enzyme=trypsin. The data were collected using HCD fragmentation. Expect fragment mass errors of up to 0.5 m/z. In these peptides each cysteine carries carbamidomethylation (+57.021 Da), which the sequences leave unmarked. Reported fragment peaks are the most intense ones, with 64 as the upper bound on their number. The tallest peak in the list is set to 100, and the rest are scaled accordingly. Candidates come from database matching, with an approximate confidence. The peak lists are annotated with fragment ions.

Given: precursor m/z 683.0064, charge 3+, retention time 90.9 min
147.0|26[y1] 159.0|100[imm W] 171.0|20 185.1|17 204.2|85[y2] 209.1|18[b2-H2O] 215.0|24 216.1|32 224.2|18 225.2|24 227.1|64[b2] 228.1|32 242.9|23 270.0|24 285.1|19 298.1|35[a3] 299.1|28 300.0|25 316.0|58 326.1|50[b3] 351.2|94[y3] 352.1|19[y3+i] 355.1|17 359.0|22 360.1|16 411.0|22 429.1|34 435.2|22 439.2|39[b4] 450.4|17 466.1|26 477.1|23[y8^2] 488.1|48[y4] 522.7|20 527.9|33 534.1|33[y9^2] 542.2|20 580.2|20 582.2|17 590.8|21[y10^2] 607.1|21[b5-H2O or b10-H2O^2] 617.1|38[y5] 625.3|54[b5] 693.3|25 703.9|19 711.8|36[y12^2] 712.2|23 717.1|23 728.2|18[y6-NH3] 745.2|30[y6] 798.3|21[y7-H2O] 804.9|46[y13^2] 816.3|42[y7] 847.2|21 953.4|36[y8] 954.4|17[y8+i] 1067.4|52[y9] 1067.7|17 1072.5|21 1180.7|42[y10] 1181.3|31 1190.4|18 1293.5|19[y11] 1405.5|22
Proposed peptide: ED[-18.0106]VIWELLNHAQEHFGK
Confidence: likely, 70%
Next best: E[-18.0106]DVIWELLNHAQEHFGK (long shot, 15%)
The doubt is over which residue is modified.
Measured neutral mass: 2045.997 Da